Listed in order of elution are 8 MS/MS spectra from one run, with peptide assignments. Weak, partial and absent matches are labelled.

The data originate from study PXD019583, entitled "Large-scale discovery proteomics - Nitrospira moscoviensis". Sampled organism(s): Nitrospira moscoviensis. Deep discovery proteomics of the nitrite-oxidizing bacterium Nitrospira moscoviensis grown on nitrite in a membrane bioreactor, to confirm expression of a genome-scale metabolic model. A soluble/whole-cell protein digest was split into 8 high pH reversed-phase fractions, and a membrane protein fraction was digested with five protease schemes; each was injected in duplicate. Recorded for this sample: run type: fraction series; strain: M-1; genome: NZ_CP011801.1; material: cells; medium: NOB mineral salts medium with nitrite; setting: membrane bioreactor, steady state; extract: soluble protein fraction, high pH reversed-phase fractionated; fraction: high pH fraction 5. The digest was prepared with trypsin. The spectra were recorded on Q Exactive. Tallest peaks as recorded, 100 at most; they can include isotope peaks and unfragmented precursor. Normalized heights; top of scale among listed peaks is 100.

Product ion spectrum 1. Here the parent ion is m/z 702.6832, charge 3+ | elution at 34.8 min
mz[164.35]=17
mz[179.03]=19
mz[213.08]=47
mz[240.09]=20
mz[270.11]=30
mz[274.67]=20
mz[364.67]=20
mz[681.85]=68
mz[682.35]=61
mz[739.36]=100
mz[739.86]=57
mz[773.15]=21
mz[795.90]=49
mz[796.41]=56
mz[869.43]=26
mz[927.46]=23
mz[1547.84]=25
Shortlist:
1) VGPDFIDSGHHTAVTGRPSR	0.60
2) something unlisted	0.40
Labelled peaks: 213.08 -> int(PD); 270.11 -> int(GPD); 681.85 -> y13++; 682.35 -> y13++ isotope; 739.36 -> y14++; 739.86 -> y14++ isotope; 795.90 -> y15++; 796.41 -> y15++ isotope; 869.43 -> y16++

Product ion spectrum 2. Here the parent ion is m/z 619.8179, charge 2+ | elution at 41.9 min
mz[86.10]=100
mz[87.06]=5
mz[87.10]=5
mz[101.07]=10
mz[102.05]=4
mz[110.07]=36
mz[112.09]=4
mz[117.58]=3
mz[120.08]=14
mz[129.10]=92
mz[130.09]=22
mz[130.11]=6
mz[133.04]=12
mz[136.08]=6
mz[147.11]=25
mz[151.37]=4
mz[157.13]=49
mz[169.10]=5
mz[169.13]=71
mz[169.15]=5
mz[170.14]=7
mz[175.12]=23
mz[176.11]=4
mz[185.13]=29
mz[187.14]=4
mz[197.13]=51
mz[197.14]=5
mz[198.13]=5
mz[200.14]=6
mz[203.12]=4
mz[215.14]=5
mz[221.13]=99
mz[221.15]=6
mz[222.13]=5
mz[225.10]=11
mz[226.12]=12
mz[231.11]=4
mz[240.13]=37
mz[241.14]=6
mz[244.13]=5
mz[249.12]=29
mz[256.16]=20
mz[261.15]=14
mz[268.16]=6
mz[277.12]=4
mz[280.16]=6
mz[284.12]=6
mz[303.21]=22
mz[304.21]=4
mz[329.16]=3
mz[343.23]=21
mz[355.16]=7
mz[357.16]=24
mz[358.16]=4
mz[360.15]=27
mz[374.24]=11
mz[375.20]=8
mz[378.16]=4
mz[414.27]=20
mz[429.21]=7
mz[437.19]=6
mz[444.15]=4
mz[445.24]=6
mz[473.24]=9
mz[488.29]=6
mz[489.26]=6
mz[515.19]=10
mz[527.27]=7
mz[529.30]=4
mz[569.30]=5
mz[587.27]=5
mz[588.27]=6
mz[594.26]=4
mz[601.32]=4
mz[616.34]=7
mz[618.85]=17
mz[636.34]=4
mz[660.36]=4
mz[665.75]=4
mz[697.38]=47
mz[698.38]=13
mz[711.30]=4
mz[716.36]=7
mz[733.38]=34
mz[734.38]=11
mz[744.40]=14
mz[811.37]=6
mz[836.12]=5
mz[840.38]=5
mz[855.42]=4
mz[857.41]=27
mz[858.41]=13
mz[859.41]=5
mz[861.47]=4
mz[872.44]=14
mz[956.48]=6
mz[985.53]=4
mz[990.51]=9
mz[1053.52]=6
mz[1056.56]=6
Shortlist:
1) TFEKPFDLNK	0.90
Explained intensity: 39%
Cleavages seen: 9 of 9
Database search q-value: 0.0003
Source protein: Response regulator, CheY like (NITMOv2_2436, A0A0K2GDA1)
Labelled peaks: 86.10 -> imm(L/I); 87.06 -> imm(N); 87.10 -> imm(L/I) isotope; 102.05 -> imm(E); 120.08 -> imm(F); 129.10 -> y1-H2O+; 130.09 -> y1-NH3+; 130.11 -> y1-H2O+ isotope; 147.11 -> y1+; 221.13 -> a2+; 222.13 -> a2+ isotope; 231.11 -> b2-H2O+; 244.13 -> y2-NH3+; 249.12 -> b2+; 261.15 -> y2+; 360.15 -> b3-H2O+; 374.24 -> y3+; 378.16 -> b3+; 473.24 -> int(PFDL); 489.26 -> y4+; 569.30 -> y9++; 636.34 -> y5+; 716.36 -> y6-NH3+; 733.38 -> y6+; 861.47 -> y7+; 990.51 -> y8+
Apparently also in the isolation window: ALPVC(+57.02)PADAPVK, 2+, precursor 619.33. Ions: 185.13 -> b2+; 343.23 -> y3+; 414.27 -> y4+; 529.30 -> y5+; 697.38 -> y7+; 857.41 -> y8+; 956.48 -> y9+

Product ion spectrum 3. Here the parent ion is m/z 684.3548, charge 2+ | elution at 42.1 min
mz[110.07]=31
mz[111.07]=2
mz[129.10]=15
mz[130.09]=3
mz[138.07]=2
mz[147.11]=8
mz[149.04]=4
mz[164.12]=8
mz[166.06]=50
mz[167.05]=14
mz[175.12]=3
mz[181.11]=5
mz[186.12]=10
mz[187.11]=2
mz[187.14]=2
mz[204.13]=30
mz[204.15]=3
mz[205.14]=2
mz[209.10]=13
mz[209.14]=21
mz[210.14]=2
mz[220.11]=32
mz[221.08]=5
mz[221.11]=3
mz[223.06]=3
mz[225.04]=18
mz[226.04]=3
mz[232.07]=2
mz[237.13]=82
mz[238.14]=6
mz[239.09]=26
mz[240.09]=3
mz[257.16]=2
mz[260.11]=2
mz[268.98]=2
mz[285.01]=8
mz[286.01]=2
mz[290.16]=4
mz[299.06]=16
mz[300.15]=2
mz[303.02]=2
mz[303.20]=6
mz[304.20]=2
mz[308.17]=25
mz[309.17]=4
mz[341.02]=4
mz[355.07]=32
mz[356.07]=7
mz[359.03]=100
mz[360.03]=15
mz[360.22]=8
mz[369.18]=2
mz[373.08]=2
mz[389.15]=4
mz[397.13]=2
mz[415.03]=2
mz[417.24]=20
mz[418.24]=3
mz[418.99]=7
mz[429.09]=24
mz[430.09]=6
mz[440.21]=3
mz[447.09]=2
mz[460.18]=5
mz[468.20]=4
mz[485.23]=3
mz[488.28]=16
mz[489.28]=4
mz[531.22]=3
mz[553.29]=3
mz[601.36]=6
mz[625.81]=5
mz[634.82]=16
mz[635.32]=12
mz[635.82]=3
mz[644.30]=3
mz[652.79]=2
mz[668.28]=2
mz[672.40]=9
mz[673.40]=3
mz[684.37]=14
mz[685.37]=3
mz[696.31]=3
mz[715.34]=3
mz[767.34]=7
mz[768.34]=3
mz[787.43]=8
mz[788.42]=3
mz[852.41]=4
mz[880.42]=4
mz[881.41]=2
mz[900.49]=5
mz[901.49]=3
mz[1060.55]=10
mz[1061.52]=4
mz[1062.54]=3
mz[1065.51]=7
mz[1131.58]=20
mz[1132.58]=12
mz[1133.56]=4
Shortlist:
1) VHAC(+57.02)LDALAGGVGK	0.99
Explained intensity: 50%
Cleavages seen: 13 of 13
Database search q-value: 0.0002
Source protein: Acetylglutamate kinase (argB, A0A0K2G6U8)
Labelled peaks: 110.07 -> imm(H); 111.07 -> imm(H) isotope; 129.10 -> y1-H2O+; 130.09 -> y1-NH3+; 147.11 -> y1+; 181.11 -> int(HA-CO); 186.12 -> y2-H2O+; 187.11 -> y2-NH3+; 204.13 -> y2+; 205.14 -> y2+ isotope; 209.10 -> int(HA); 209.14 -> a2+; 210.14 -> a2+ isotope; 232.07 -> int(AC(+57.02)); 237.13 -> b2+; 238.14 -> b2+ isotope; 290.16 -> b3-H2O+; 300.15 -> int(LDA); 303.20 -> y3+; 304.20 -> y3+ isotope; 308.17 -> b3+; 309.17 -> b3+ isotope; 360.22 -> y4+; 389.15 -> int(C(+57.02)LD); 417.24 -> y5+; 418.24 -> y5+ isotope; 440.21 -> a4+; 460.18 -> int(AC(+57.02)LD); 468.20 -> b4+; 488.28 -> y6+; 489.28 -> y6+ isotope; 601.36 -> y7+; 625.81 -> y13-H2O++; 634.82 -> y13++; 635.32 -> y13++ isotope; 635.82 -> y13++ 2nd isotope; 672.40 -> y8+; 673.40 -> y8+ isotope; 696.31 -> b6+; 767.34 -> b7+; 768.34 -> b7+ isotope; 787.43 -> y9+; 880.42 -> b8+; 1060.55 -> y11+; 1065.51 -> b11+; 1131.58 -> y12+; 1132.58 -> y12+ isotope

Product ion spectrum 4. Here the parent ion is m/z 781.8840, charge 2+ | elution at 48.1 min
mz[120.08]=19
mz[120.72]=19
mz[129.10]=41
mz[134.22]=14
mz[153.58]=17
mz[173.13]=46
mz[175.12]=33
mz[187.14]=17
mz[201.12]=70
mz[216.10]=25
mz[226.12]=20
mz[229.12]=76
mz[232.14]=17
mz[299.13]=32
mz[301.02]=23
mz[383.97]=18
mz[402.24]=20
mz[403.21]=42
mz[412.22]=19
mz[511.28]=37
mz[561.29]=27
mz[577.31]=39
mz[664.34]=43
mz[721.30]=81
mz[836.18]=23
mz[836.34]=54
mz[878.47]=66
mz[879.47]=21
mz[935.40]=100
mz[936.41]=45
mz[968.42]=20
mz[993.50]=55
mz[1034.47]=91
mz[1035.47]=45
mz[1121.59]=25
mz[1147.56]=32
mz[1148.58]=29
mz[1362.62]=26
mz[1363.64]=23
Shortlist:
1) VTGGTLVVDC(+57.02)GTPMR	0.99
Explained intensity: 49%
Cleavages seen: 9 of 14
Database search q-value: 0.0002
Source protein: Putative Adenosylcobinamide amidohydrolase (NITMOv2_1841, A0A0K2GBB9)
Labelled peaks: 173.13 -> a2+; 175.12 -> y1+; 201.12 -> b2+; 216.10 -> int(TGG); 403.21 -> y3+; 511.28 -> b6-H2O+; 561.29 -> y5+; 721.30 -> y6+; 836.34 -> y7+; 935.40 -> y8+; 1034.47 -> y9+; 1035.47 -> y9+ isotope; 1147.56 -> y10+; 1362.62 -> y13+
Apparently also in the isolation window: VEVDKDTLSPTFGR, 2+, precursor 782.40. Ions: 229.12 -> b2+; 232.14 -> y2+; 577.31 -> y5+; 664.34 -> y6+; 878.47 -> y8+; 993.50 -> y9+; 1121.59 -> y10+

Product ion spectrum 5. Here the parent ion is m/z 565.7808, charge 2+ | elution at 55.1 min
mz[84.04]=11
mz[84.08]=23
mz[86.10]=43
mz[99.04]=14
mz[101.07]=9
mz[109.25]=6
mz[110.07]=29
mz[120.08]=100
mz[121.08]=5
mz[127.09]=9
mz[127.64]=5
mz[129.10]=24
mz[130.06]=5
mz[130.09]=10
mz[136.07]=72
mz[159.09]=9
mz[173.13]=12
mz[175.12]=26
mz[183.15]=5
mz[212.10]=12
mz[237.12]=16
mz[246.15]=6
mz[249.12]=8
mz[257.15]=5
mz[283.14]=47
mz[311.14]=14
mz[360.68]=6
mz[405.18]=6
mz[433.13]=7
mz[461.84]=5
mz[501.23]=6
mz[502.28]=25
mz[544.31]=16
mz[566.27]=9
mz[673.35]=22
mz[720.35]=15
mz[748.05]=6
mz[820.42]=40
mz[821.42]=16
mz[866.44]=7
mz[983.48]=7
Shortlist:
1) FYFEQAVAR	0.99
Explained intensity: 55%
Cleavages seen: 6 of 8
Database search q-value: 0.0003
Source protein: asparagine synthase (glutamine-hydrolyzing) (NITMOv2_2453, A0A0K2GD31)
Labelled peaks: 84.04 -> imm(E-H2O); 101.07 -> imm(Q); 120.08 -> imm(F); 121.08 -> imm(F) isotope; 136.07 -> imm(Y); 175.12 -> y1+; 246.15 -> y2+; 283.14 -> a2+; 311.14 -> b2+; 405.18 -> int(FEQ); 544.31 -> y5+; 673.35 -> y6+; 820.42 -> y7+; 821.42 -> y7+ isotope; 983.48 -> y8+

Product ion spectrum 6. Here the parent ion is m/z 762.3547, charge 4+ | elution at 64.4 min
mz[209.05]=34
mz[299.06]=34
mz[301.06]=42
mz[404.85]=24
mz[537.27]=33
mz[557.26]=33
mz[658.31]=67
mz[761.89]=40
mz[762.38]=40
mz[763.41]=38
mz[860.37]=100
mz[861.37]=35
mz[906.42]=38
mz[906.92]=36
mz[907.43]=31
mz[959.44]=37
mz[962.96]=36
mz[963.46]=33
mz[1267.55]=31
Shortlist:
1) AM(+15.99)LHAPEAVVFDREDNLYVSDTMNHR	0.60
2) something unlisted	0.40
Labelled peaks: 557.26 -> y4+; 658.31 -> y5+; 860.37 -> y7+; 861.37 -> y7+ isotope; 906.42 -> b16++; 906.92 -> b16++ isotope; 907.43 -> b16++ 2nd isotope; 959.44 -> y8+; 962.96 -> b17++; 963.46 -> b17++ isotope

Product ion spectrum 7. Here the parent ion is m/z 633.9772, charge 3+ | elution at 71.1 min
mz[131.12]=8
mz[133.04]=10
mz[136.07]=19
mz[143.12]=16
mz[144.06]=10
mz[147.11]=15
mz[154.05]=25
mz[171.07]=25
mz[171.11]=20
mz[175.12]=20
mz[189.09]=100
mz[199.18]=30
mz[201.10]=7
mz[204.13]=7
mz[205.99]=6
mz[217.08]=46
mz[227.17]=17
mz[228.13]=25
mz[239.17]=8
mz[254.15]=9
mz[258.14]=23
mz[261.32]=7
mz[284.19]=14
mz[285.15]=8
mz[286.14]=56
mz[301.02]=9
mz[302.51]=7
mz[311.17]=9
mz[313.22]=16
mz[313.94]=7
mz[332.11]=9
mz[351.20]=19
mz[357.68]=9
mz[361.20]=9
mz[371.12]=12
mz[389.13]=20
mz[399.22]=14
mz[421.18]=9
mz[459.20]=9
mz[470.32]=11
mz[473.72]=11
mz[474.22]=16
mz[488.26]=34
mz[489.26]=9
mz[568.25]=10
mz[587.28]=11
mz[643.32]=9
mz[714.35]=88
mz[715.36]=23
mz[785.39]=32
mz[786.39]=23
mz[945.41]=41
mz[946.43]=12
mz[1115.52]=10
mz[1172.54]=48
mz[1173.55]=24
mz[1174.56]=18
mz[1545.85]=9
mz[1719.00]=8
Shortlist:
1) SEDGILLGGLC(+57.02)APEHGFK	0.99
Explained intensity: 71%
Cleavages seen: 12 of 17
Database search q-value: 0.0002
Source protein: Uncharacterized protein (NITMOv2_2498, A0A0K2GD89)
Labelled peaks: 133.04 -> imm(C(cam)); 143.12 -> int(GI-CO); 147.11 -> y1+; 171.11 -> int(GI); 189.09 -> a2+; 199.18 -> int(IL-CO); 217.08 -> b2+; 227.17 -> int(IL); 228.13 -> int(LGG); 284.19 -> int(GIL); 286.14 -> int(DGI); 332.11 -> b3+; 351.20 -> y3+; 357.68 -> y6++; 371.12 -> b4-H2O+; 389.13 -> b4+; 399.22 -> int(DGIL); 421.18 -> int(PEHG); 488.26 -> y4+; 489.26 -> y4+ isotope; 568.25 -> int(PEHGF); 643.32 -> y12++; 714.35 -> y6+; 715.36 -> y6+ isotope; 785.39 -> b8+; 786.39 -> b8+ isotope; 945.41 -> y8+; 1115.52 -> b11+; 1172.54 -> y11+; 1173.55 -> y11+ isotope; 1174.56 -> y11+ 2nd isotope

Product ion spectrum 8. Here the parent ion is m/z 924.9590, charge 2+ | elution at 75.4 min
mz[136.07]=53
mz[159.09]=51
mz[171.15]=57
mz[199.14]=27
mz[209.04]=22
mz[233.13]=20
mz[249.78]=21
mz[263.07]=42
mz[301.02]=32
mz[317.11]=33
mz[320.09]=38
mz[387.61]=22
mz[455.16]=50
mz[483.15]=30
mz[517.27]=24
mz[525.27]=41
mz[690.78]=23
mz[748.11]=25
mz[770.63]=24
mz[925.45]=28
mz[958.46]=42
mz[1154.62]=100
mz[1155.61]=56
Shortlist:
1) DM(+15.99)GYLVPLDAQINNAAK	0.90
Explained intensity: 44%
Cleavages seen: 5 of 16
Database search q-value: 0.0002
Source protein: Peptidase C14 caspase domain-containing protein (NITMOv2_3180, A0A0K2GFF4)
Labelled peaks: 136.07 -> imm(Y); 263.07 -> b2+; 320.09 -> b3+; 455.16 -> a4+; 483.15 -> b4+; 517.27 -> y5+; 525.27 -> int(PLDAQ); 1154.62 -> y11+